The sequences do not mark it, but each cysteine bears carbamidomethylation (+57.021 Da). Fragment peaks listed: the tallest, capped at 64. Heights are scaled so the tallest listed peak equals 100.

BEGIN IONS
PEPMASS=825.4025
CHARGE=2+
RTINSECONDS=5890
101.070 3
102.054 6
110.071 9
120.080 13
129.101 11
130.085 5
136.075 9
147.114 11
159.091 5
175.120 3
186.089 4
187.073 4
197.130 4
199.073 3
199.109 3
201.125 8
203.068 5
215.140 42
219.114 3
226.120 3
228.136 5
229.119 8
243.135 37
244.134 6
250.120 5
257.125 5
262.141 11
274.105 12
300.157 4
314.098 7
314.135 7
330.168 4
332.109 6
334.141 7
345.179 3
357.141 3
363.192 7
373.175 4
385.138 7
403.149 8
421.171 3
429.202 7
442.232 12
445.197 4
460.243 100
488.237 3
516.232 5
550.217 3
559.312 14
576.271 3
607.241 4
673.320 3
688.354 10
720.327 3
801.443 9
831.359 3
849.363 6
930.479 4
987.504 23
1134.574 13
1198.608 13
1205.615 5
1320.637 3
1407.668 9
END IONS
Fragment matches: y1 +K 147.11, y2 +D 262.14, y3 +T 363.19, y4 +P 460.24, y5 +V 559.31, y6 +E 688.35, y7 +I 801.44, y8 +E 930.48, y9 +G 987.50, y10 +F 1134.57, y11 +A 1205.62, y12 +D 1320.64, y13 +S 1407.67, b2 +IE 243.14, b3 +S 330.17, b4 +D 445.20, b5 +A 516.23, b7 +FG 720.33, b8 +E 849.36, y1-H2O 129.10, y1-NH3 130.09, y2-H2O 244.13, y3-H2O 345.18, y4-H2O 442.23, b8-H2O 831.36, a2 215.14, a5 488.24, int DA 187.07, int VP 197.13, int PT 199.11, int EV-CO 201.13, int SD 203.07, int AF 219.11, int EV 229.12, int SDA 274.11, int GEI 300.16, int ESD-H2O 314.10, int PTD 314.14, int ESD 332.11, int DAF 334.14, int ESDA 403.15, int GEIE 429.20, immonium E 102.05, immonium F 120.08
Proposed peptide: IESDAFGEIEVPTDK
How sure: 0.99
Other contenders: n/a
Chemical formula: C72H112N16O28 | Error: +4.4 ppm | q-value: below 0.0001 | From protein: fumarate hydratase (FUM12, A0A1D8PKV4) | Position in protein: 29-43 | Taxon: Candida albicans

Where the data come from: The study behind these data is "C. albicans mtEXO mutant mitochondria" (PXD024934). The sample is from Candida albicans. Experimental condition: material: isolated mitochondria; extract: FASP trypsin digest. The enzyme used for digestion was trypsin. Mass spectrometer: LTQ Orbitrap Elite. Fragmentation method: HCD.